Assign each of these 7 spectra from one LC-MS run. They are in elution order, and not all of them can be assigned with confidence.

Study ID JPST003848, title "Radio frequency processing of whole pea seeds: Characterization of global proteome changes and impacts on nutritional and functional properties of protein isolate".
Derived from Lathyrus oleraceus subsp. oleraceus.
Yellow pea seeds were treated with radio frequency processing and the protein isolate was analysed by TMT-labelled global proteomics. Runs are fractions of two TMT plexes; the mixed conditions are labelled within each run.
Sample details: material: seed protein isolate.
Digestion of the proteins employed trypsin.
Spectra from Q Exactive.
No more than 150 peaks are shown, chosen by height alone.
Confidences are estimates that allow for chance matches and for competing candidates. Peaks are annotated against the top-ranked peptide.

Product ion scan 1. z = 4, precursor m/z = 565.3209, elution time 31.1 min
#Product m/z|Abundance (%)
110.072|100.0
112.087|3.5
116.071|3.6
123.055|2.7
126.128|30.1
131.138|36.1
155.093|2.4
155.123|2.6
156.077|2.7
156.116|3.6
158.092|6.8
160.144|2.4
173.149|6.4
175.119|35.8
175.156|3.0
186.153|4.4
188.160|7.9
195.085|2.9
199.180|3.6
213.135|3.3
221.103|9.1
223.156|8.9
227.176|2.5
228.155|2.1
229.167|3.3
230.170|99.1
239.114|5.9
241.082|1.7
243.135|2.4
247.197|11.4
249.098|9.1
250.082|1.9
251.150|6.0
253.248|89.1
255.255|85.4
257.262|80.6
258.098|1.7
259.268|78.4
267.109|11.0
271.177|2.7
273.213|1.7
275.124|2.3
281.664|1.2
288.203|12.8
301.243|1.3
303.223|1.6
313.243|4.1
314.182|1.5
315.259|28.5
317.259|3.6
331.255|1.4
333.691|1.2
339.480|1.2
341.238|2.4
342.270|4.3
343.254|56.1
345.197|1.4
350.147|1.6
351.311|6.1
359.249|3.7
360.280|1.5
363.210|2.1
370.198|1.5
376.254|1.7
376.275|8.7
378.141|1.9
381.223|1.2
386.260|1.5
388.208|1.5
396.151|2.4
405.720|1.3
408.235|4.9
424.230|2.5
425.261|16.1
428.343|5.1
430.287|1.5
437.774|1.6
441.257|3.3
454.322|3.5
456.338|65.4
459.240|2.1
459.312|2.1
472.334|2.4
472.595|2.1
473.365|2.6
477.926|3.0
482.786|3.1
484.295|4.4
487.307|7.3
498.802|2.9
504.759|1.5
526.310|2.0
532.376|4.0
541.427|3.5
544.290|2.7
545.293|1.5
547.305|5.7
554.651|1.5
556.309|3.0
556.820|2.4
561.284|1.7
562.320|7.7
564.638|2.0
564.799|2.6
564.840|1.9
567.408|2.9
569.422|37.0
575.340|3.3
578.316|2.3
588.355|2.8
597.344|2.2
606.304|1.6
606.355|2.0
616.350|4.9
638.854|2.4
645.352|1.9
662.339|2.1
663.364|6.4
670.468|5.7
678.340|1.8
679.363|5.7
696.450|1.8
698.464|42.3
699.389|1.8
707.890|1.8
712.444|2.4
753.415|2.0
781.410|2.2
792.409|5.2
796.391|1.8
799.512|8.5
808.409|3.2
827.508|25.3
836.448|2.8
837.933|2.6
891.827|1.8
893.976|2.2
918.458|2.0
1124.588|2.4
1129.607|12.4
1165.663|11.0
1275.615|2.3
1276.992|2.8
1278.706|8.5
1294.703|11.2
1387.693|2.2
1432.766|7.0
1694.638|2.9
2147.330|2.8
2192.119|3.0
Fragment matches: 175.119 y1 +R; 679.363 y5; 808.409 y6 +E; 1165.663 y7 +K[+229.1629]; 1294.703 y8 +E; 477.926 y9³⁺ +H; 343.254 b1 +[+229.1629]-I; 456.338 b2 +L; 569.422 b3 +L; 698.464 b4 +E; 827.508 b5 +E; 482.786 b6²⁺ +H; 547.305 b7²⁺ +E; 484.295 b8³⁺ +K[+229.1629]; 158.092 y1-NH3; 662.339 y5-NH3; 638.854 y8-H2O²⁺; 707.890 y9-NH3²⁺; 315.259 a1; 428.343 a2; 541.427 a3; 670.468 a4; 799.512 a5; 378.141 int(EEH-H2O); 396.151 int(EEH); 616.350 int(EK[+229.1629]E); 699.389 int(EK[+229.1629]ET[-18.0106]); 110.072 imm. H; 112.087 imm. R-NH3; 230.170 tag ion; 126.128 tag reporter; 131.138 tag reporter
Plausible peptides: {"[+229.1629]-ILLEEHEK[+229.1629]ET[-18.0106]QHRR": "70%", "[+229.1629]-ILLEEHEK[+229.1629]E[-18.0106]TQHRR": "10%"}
The site of the modification is ambiguous.
Protein match: Cupin type-1 domain-containing protein (KIW84_056028, A0A9D4X1R0)

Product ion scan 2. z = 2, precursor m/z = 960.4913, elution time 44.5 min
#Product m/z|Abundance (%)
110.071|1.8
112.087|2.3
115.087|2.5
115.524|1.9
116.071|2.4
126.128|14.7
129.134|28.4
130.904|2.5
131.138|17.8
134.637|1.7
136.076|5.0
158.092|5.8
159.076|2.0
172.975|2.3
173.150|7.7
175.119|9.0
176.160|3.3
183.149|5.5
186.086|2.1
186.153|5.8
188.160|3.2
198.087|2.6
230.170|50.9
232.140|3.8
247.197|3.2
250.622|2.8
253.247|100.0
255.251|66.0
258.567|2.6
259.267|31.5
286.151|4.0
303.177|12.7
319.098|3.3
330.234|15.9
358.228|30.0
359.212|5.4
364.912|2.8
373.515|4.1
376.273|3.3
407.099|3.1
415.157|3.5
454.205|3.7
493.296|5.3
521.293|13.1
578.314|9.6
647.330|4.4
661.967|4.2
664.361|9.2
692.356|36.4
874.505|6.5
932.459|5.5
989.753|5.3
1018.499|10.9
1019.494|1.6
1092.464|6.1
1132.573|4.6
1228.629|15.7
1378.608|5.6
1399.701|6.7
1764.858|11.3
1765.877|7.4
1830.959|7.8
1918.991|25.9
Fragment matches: 175.119 y1 +R; 232.140 y2 +G; 303.177 y3 +A; 1018.499 y12; 1228.629 y14 +PI; 1399.701 y16 +GN; 358.228 b1 +[+229.1629]-Q; 521.293 b2 +Y; 578.314 b3 +G; 692.356 b4 +N; 158.092 y1-NH3; 286.151 y3-NH3; 330.234 a1; 493.296 a2; 664.361 a4; 112.087 imm. R-NH3; 136.076 imm. Y; 230.170 tag ion; 126.128 tag reporter; 129.134 tag reporter; 131.138 tag reporter; 1019.494 y12 13C
Plausible peptides: {"[+229.1629]-QYGNPISGGGGLTGEAGR": "90%"}
Calculated mass: 1918.9700 Da; Termini: one end was not made by the enzyme

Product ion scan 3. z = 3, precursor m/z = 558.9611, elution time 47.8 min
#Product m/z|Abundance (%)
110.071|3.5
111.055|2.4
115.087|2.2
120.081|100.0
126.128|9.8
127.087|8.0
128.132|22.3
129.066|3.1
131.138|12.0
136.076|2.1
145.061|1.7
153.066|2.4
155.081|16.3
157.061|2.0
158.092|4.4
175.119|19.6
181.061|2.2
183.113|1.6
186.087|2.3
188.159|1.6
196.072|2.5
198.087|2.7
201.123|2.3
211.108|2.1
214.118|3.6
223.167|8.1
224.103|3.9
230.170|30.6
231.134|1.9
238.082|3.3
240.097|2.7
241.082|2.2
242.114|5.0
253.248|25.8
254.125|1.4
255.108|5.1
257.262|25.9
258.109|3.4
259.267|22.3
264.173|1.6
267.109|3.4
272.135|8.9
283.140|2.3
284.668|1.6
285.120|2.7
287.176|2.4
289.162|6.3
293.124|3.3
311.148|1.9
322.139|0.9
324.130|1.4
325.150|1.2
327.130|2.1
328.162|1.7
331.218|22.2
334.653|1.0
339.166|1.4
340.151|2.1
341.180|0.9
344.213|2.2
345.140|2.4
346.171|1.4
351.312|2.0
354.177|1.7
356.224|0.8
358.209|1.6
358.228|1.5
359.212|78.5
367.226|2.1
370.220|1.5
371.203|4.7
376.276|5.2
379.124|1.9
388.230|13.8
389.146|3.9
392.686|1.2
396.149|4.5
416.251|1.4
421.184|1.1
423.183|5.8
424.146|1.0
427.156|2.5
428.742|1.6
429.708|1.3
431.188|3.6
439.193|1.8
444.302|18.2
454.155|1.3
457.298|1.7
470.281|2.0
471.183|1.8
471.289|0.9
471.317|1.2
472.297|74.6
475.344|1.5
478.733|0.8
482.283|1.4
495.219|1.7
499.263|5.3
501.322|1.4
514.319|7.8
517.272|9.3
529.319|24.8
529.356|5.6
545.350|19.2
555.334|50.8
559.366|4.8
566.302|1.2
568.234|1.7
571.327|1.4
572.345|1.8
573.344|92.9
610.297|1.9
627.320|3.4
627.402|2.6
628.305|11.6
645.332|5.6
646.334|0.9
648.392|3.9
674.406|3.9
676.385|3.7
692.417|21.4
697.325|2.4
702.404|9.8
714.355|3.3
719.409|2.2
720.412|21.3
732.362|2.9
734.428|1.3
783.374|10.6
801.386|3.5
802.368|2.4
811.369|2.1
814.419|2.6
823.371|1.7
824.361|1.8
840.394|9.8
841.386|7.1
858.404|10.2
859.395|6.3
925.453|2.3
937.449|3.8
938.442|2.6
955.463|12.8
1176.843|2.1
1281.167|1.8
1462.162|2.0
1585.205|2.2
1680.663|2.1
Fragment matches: 175.119 y1 +R; 289.162 y2 +N; 388.230 y3 +V; 517.272 y4 +E; 645.332 y5 +Q; 714.355 y6 +S[-18.0106]; 801.386 y7 +S; 858.404 y8 +G; 429.708 y8²⁺; 955.463 y9 +P; 359.212 b1 +[+229.1629]-E; 472.297 b2 +L; 573.344 b3 +T; 720.412 b4 +F; 158.092 y1-NH3; 272.135 y2-NH3; 370.220 y3-H2O; 371.203 y3-NH3; 499.263 y4-H2O; 627.320 y5-H2O; 628.305 y5-NH3; 697.325 y6-NH3; 783.374 y7-H2O; 392.686 y7-NH3²⁺; 840.394 y8-H2O; 841.386 y8-NH3; 937.449 y9-H2O; 555.334 b3-H2O; 702.404 b4-H2O; 331.218 a1; 444.302 a2; 545.350 a3; 692.417 a4; 127.087 int(PG-CO); 129.066 int(SS[-18.0106]-CO); 145.061 int(GS); 155.081 int(PG); 157.061 int(SS[-18.0106]); 198.087 int(S[-18.0106]Q); 214.118 int(VN); 224.103 int(PGS-H2O); 240.097 int(QE-H2O); 242.114 int(PGS); 258.109 int(QE); 267.109 int(SS[-18.0106]Q-H2O); 285.120 int(SS[-18.0106]Q); 327.130 int(S[-18.0106]QE); 439.193 int(PGSS[-18.0106]Q); 568.234 int(PGSS[-18.0106]QE); 120.081 imm. F; 230.170 tag ion; 126.128 tag reporter; 128.132 tag reporter; 131.138 tag reporter; 646.334 y5 13C
Plausible peptides: {"[+229.1629]-ELTFPGSS[-18.0106]QEVNR": "60%", "[+229.1629]-ELTFPGS[-18.0106]SQEVNR": "30%"}
The site of the modification is ambiguous.

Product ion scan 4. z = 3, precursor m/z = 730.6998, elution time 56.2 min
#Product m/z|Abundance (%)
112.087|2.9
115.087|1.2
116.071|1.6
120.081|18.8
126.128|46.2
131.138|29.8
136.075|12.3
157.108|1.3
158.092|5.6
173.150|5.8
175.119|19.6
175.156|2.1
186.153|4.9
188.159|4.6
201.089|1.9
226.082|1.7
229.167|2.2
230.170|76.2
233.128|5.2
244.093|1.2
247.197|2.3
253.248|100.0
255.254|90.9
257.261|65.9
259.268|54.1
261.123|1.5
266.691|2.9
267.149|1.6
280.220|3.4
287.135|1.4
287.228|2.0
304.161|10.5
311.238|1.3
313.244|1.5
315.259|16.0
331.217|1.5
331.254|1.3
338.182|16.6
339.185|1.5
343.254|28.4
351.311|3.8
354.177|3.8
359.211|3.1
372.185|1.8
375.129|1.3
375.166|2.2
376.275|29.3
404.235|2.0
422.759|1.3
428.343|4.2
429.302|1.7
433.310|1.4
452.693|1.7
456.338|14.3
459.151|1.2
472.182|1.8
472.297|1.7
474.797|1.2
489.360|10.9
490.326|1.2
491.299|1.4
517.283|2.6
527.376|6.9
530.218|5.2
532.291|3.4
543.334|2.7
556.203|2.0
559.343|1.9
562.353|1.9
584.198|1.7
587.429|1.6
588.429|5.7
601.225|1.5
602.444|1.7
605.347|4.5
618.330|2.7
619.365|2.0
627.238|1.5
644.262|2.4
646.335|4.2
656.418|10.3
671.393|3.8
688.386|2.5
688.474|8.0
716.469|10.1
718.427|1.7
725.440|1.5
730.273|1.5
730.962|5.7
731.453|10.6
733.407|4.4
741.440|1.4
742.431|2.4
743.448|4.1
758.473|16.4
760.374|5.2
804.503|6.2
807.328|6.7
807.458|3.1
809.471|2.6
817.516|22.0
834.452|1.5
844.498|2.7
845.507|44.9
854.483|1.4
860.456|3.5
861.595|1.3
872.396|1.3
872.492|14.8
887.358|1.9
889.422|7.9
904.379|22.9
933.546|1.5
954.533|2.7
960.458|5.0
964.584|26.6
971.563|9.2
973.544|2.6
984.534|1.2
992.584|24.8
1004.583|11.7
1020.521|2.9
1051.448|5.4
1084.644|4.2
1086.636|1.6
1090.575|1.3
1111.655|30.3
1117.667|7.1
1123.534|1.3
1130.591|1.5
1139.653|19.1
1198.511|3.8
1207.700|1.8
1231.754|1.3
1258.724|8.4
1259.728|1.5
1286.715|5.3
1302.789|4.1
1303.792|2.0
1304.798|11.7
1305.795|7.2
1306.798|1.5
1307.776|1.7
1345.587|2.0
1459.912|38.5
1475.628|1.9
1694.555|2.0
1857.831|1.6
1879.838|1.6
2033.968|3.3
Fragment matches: 175.119 y1 +R; 304.161 y2 +E; 644.262 y5 +D[-18.0106]NE; 807.328 y6 +Y; 904.379 y7 +P; 452.693 y7²⁺; 1051.448 y8 +F; 1198.511 y9 +F; 1345.587 y10 +F; 587.429 b1 +[+229.1629]-K[+229.1629]; 716.469 b2 +E; 845.507 b3 +E; 992.584 b4 +F; 1139.653 b5 +F; 1286.715 b6 +F; 157.108 y1-H2O; 158.092 y1-NH3; 287.135 y2-NH3; 530.218 y4-NH3; 627.238 y5-NH3; 887.358 y7-NH3; 688.474 a2; 817.516 a3; 964.584 a4; 1111.655 a5; 1258.724 a6; 375.129 int(YD[-18.0106]N); 472.182 int(PYD[-18.0106]N); 601.225 int(PYD[-18.0106]NE); 112.087 imm. R-NH3; 120.081 imm. F; 136.075 imm. Y; 230.170 tag ion; 126.128 tag reporter; 131.138 tag reporter; 1259.728 a6 13C
Plausible peptides: {"[+229.1629]-K[+229.1629]EEFFFPYD[-18.0106]NEER": "85%"}
Calculated mass: 2189.0835 Da; Protein match: p54 protein (p54, O49927)

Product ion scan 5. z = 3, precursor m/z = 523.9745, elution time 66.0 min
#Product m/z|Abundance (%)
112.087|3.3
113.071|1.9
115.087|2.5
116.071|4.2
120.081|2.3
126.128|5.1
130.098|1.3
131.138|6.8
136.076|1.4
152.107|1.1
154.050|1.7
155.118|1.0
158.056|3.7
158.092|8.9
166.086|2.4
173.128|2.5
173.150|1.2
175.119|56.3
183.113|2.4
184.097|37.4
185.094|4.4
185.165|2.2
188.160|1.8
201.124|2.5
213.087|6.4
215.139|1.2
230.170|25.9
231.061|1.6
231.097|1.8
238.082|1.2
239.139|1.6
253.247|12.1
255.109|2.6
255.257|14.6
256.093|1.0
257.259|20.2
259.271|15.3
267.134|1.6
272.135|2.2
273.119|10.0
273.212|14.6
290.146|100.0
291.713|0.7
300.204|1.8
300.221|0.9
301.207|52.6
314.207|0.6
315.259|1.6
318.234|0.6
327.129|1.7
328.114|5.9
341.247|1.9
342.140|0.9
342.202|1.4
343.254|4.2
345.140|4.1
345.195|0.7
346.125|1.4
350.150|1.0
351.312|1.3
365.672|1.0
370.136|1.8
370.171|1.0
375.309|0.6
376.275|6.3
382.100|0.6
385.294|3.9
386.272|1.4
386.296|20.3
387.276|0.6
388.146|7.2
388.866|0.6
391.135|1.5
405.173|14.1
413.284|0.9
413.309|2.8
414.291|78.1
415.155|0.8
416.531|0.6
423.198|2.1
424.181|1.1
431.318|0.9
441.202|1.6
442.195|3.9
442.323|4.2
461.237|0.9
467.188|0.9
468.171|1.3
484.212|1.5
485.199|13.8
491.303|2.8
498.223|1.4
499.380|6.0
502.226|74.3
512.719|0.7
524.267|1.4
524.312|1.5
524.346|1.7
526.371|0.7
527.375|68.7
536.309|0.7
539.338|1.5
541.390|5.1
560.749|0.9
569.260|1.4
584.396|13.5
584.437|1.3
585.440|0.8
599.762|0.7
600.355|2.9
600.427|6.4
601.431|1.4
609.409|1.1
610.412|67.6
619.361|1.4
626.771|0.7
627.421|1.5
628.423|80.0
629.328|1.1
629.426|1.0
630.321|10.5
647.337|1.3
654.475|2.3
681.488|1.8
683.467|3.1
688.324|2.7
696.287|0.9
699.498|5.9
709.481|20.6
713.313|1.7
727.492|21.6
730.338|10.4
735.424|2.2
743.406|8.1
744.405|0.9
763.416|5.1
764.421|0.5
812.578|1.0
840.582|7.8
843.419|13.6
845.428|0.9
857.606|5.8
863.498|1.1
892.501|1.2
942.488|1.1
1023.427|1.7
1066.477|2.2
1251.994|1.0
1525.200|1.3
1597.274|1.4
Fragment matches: 175.119 y1 +R; 290.146 y2 +D; 405.173 y3 +D; 502.226 y4 +P; 730.338 y5 +K[+100.0160]; 365.672 y5²⁺; 843.419 y6 +L; 942.488 y7 +V; 301.207 b1 +[+229.1629]-A; 414.291 b2 +I; 527.375 b3 +L; 628.423 b4 +T; 727.492 b5 +V; 840.582 b6 +L; 158.092 y1-NH3; 272.135 y2-H2O; 273.119 y2-NH3; 388.146 y3-NH3; 484.212 y4-H2O; 485.199 y4-NH3; 713.313 y5-NH3; 610.412 b4-H2O; 709.481 b5-H2O; 273.212 a1; 386.296 a2; 499.380 a3; 600.427 a4; 699.498 a5; 812.578 a6; 173.128 int(TV-CO); 183.113 int(TV-H2O); 185.094 int(PD-CO); 201.124 int(TV); 213.087 int(PD); 215.139 int(LT); 231.061 int(DD); 314.207 int(LTV); 328.114 int(PDD); 342.202 int(LK[+100.0160]); 441.202 int(K[+100.0160]PD); 112.087 imm. R-NH3; 230.170 tag ion; 126.128 tag reporter; 131.138 tag reporter; 601.431 a4 13C; 629.426 b4 13C
Plausible peptides: {"[+229.1629]-AILTVLK[+100.0160]PDDR": "90%"}
Calculated mass: 1568.8977 Da

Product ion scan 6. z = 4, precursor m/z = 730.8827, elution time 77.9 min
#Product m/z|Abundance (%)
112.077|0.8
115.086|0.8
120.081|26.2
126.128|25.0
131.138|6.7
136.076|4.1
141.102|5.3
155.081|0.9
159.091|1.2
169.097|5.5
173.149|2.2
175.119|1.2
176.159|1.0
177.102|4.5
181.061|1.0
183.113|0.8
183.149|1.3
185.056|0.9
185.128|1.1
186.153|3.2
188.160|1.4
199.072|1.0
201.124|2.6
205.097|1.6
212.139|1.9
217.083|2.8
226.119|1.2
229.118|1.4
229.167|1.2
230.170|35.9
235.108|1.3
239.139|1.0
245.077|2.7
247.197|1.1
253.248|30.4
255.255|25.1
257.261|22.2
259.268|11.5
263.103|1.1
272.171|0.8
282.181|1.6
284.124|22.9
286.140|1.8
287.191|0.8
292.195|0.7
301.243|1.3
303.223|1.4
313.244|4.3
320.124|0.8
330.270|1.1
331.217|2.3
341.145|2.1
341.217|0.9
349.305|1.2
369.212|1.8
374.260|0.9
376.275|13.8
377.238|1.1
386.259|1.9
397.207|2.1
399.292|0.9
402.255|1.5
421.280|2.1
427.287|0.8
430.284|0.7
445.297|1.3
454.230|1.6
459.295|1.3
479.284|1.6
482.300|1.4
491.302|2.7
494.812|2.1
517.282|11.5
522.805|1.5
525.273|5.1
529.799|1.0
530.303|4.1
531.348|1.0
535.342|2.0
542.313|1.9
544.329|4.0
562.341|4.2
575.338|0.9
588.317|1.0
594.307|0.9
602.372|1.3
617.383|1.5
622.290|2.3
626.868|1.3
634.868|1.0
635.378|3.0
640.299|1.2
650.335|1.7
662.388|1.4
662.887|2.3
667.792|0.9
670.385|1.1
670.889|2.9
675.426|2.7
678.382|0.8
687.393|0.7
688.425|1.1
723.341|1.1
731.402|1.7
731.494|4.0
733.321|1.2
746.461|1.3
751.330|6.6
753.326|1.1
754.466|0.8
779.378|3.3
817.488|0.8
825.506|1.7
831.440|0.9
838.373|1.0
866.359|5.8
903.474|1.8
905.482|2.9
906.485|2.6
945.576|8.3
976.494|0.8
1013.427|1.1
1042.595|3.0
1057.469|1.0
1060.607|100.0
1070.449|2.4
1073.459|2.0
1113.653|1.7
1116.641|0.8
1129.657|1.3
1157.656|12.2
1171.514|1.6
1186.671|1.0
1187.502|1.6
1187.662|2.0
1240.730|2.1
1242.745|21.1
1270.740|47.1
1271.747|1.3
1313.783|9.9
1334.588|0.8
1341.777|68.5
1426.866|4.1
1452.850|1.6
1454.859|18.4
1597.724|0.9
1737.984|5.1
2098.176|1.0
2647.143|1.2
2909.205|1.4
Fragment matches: 376.275 y1 +K[+229.1629]; 525.273 y2 +C[+45.9877]; 640.299 y3 +D; 751.330 y4 +E[-18.0106]; 866.359 y5 +D; 1013.427 y6 +F; 1070.449 y7 +G; 331.217 b1 +[+229.1629]-T; 402.255 b2 +A; 517.282 b3 +D; 588.317 b4 +A; 945.576 b5 +K[+229.1629]; 1060.607 b6 +D; 1157.656 b7 +P; 1270.740 b8 +L; 1341.777 b9 +A; 1454.859 b10 +I; 1737.984 b13 +PAD; 622.290 y3-H2O; 733.321 y4-H2O; 1042.595 b6-H2O; 626.868 b8-H2O²⁺; 662.388 b9-H2O²⁺; 303.223 a1; 374.260 a2; 1129.657 a7; 1242.745 a8; 1313.783 a9; 1426.866 a10; 141.102 int(PA-CO); 169.097 int(PA); 177.102 int(GF-CO); 185.128 int(LA); 201.124 int(DL-CO); 205.097 int(GF); 229.118 int(DL); 235.108 int(FD-CO); 263.103 int(FD); 282.181 int(PLA); 284.124 int(PAD); 286.140 int(DLG); 320.124 int(GFD); 397.207 int(DPLA); 454.230 int(PADLG); 544.329 int(DAK[+229.1629]); 120.081 imm. F; 230.170 tag ion; 126.128 tag reporter; 131.138 tag reporter; 662.887 b9-H2O²⁺ 13C; 1271.747 b8 13C
Plausible peptides: {"[+229.1629]-TADAK[+229.1629]DPLAIPADLGFDE[-18.0106]DC[+45.9877]K[+229.1629]": "30%", "[+229.1629]-TADAK[+229.1629]DPLAIPADLGFDED[-18.0106]C[+45.9877]K[+229.1629]": "10%"}
The site of the modification is ambiguous.

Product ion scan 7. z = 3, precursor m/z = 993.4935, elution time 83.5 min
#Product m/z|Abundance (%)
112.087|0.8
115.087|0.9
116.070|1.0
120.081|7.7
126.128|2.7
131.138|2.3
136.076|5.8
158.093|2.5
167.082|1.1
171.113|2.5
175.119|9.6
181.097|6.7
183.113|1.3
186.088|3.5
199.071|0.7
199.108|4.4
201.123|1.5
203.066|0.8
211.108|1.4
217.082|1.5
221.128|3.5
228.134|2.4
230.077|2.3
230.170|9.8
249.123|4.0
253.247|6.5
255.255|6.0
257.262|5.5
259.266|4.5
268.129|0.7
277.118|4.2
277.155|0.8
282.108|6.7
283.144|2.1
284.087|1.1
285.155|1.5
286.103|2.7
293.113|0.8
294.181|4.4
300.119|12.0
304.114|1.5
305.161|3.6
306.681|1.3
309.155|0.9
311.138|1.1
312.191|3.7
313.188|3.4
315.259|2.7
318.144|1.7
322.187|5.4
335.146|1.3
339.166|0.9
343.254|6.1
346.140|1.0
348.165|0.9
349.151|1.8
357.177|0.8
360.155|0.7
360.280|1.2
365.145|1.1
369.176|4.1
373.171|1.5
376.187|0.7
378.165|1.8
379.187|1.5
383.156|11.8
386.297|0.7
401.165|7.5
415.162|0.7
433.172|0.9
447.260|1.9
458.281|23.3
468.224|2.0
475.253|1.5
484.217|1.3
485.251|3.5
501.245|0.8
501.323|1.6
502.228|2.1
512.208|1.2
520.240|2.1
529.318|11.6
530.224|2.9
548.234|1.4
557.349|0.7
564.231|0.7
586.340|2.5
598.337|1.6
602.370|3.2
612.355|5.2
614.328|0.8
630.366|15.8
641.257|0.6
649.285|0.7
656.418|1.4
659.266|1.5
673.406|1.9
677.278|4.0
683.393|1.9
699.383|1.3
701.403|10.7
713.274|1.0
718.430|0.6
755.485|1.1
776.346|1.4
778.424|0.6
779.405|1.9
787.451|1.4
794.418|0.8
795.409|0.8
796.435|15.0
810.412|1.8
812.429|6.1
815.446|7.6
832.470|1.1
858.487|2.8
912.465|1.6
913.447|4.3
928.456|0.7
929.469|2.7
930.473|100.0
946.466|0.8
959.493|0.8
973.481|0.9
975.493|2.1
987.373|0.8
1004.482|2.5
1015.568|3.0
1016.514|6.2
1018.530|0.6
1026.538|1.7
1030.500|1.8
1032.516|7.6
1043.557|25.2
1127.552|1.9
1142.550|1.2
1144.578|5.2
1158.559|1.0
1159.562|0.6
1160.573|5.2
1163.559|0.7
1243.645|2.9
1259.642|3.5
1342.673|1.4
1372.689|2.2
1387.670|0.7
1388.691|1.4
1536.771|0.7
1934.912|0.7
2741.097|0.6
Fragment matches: 175.119 y1 +R; 322.187 y2 +F; 485.251 y3 +Y; 598.337 y4 +L; 699.383 y5 +T; 796.435 y6 +P; 959.493 y7 +Y; 1016.514 y8 +G; 1144.578 y9 +Q; 1372.689 y11 +EV; 343.254 b1 +[+229.1629]-L; 458.281 b2 +D; 529.318 b3 +A; 630.366 b4 +T; 701.403 b5 +A; 815.446 b6 +N; 930.473 b7 +D; 1043.557 b8 +I; 1243.645 b10 +P[+15.9949]S; 158.093 y1-NH3; 305.161 y2-NH3; 468.224 y3-NH3; 778.424 y6-H2O; 779.405 y6-NH3; 1127.552 y9-NH3; 612.355 b4-H2O; 683.393 b5-H2O; 912.465 b7-H2O; 913.447 b7-NH3; 1026.538 b8-NH3; 315.259 a1; 501.323 a3; 602.370 a4; 673.406 a5; 787.451 a6; 1015.568 a8; 171.113 int(PT-CO); 181.097 int(PT-H2O); 186.088 int(AN); 199.071 int(DT-H2O); 199.108 int(PT); 203.066 int(SD); 217.082 int(DT); 221.128 int(TF-CO); 228.134 int(VQ); 230.077 int(ND); 249.123 int(TF); 277.118 int(FE); 277.155 int(LY); 283.144 int(YF-CO); 285.155 int(VQG); 286.103 int(SDT-H2O); 294.181 int(PTL-H2O); 304.114 int(SDT); 311.138 int(YF); 312.191 int(PTL); 318.144 int(GYP); 339.166 int(EVQ-H2O); 349.151 int(QGY); 357.177 int(EVQ); 360.155 int(TFE-H2O); 376.187 int(FEV); 378.165 int(TFE); 475.253 int(YPTL); 564.231 int(P[+15.9949]SDTF); 112.087 imm. R-NH3; 120.081 imm. F; 136.076 imm. Y; 230.170 tag ion; 126.128 tag reporter; 131.138 tag reporter
Plausible peptides: {"[+229.1629]-LDATANDIP[+15.9949]SDTFEVQGYPTLYFR": "30%", "[+229.1629]-LDATANDIPSDTFEVQGYP[+15.9949]TLYFR": "20%"}
The site of the modification is ambiguous.